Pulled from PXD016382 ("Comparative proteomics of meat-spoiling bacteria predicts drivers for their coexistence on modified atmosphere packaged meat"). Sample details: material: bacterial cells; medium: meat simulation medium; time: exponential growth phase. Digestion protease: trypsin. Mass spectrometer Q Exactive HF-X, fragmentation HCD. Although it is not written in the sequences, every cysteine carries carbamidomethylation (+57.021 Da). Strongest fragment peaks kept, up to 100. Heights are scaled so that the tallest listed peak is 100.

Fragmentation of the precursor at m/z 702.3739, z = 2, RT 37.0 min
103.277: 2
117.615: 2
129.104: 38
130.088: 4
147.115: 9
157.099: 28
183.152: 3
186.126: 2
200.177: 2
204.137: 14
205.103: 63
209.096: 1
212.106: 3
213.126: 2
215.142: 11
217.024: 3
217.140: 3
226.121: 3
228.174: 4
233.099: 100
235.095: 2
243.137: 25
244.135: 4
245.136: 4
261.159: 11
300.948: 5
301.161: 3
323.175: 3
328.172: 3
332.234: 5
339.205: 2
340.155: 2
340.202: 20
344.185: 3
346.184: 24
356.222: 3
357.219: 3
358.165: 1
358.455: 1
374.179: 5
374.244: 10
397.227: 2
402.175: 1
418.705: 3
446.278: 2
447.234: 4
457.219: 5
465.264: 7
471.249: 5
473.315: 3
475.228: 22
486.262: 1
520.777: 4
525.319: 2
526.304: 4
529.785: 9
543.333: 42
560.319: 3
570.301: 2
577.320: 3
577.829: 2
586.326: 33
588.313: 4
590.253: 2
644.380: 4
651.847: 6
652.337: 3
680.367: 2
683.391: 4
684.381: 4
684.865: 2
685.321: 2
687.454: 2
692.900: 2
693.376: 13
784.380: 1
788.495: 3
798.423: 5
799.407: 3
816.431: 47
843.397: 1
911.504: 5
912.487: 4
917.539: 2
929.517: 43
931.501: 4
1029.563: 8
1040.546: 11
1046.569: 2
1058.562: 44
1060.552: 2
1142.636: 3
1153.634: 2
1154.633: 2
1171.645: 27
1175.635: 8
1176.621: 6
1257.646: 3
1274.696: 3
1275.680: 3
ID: TMIELDGTPNKGK (0.99)
Formula: C59H102N16O21S | Monoisotopic mass: 1402.7126 Da | Precursor error: +14.7 ppm | Share of listed intensity explained: 79% | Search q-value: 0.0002 | Order taken from the database: D6-G7
Peak identities: 233.099: b2, 205.103: a2, 816.431: y8, 1058.562: y10, 929.517: y9, 543.333: y5, 129.104: y1-H2O, 586.326: y11++, 1171.645: y11, 243.137: int IE, 346.184: b3, 475.228: b4, 340.202: int PNK, 204.137: y2, 215.142: int IE-CO, 1040.546: y10-H2O, 147.115: y1, 529.785: y10++, 465.264: y9++, 651.847: y12++, 798.423: y8-H2O, 457.219: b4-H2O, 911.504: y9-H2O, 471.249: int IELD, 374.179: int MIE, 332.234: y3, 644.380: y6, 520.777: y10-H2O++, 526.304: y5-NH3, 130.088: y1-NH3, 912.487: y9-NH3, 684.381: y7-NH3, 447.234: a4, 245.136: int MI, 683.391: y7-H2O, 588.313: b5, 799.407: y8-NH3, 577.320: y11-H2O++, 356.222: int IEL, 217.140: int MI-CO, 328.172: b3-H2O, 560.319: a5, 212.106: int PN, 570.301: b5-H2O, 340.155: int ELD-H2O, 1154.633: y11-H2O isotope, 186.126: y2-H2O, 446.278: y4, 397.227: int PNKG, 1153.634: y11-H2O, 358.165: int ELD, 843.397: b8-H2O
Probably co-isolated: KVEEETTLVLNK (2+, m/z 701.90): 228.174: b2, 261.159: y2, 357.219: b3, 374.244: y3, 473.315: y4, 486.262: b4, 788.495: y7, 917.539: y8, 1029.563: b9, 1175.635: y10, 1274.696: y11